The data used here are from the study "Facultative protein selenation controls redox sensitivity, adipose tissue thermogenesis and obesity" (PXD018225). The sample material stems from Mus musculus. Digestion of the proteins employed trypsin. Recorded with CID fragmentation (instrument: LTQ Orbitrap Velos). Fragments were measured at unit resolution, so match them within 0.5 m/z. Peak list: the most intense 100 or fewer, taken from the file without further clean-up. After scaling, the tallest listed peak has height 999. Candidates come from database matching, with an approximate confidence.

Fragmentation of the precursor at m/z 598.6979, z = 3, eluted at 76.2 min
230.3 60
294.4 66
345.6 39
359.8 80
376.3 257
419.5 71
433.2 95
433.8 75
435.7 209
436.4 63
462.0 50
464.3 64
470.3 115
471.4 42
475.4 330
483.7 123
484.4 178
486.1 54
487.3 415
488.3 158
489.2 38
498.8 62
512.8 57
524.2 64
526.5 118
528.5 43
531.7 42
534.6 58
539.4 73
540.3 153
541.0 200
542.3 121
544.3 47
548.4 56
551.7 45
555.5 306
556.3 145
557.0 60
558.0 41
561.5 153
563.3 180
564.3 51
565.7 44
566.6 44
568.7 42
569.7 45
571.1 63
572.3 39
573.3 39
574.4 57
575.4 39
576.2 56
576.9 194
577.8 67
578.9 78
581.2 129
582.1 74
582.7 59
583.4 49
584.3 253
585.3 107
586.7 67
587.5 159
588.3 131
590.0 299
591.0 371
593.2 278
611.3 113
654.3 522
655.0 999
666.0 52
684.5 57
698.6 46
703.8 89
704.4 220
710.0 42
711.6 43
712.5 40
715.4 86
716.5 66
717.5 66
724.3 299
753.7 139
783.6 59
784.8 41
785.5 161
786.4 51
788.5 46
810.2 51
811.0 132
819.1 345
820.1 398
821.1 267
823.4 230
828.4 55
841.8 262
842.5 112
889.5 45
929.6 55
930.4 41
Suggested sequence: [TMT6plex]-K[TMT6plex]MFTLLDVVNR
How sure: 99%
Alternative assignments: none found
Chemical formula: C76[13C]8H142N18[15N]2O20S; Explained intensity: 18%; Bonds covered: 8 of 10; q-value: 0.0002; From protein: Chondroitin sulfate proteoglycan 4 (Cspg4, Q8VHY0); Position in protein: 493-503; Species: Mus musculus; Precursor neutral mass: 1793.072 Da; Order taken from the database: L6-D7, N10-R11
Fragment annotation: 487.3 y4, 715.4 y6, 828.4 y7, 929.6 y8, 587.5 b1, 359.8 b2²⁺, 433.2 b3²⁺, 540.3 b5²⁺, 654.3 b7²⁺, 704.4 b8²⁺, 753.7 b9²⁺, 470.3 y4-NH3, 471.4 y4-NH3 13C, 488.3 y4 13C, 930.4 y8 13C